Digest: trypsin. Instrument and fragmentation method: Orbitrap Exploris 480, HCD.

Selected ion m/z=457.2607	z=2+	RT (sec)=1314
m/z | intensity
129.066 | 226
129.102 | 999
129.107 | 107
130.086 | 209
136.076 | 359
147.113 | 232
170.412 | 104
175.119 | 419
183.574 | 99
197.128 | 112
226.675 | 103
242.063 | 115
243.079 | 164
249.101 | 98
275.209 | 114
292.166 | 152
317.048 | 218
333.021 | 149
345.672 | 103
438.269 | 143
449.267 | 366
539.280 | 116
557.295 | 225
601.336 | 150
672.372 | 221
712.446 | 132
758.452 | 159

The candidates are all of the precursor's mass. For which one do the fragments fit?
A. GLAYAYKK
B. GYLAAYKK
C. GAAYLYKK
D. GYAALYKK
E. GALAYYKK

GALAYYKK, candidate E. Per candidate, the matched b and y ions number 4 for A, 3 for B, 4 for C, 3 for D and 6 for E.

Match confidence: very strong, 99%
Peak assignments:
129.066: b2
129.102: y1-H2O
130.086: y1-NH3
136.076: immonium Y
147.113: y1
275.209: y2
438.269: y3
601.336: y4
672.372: y5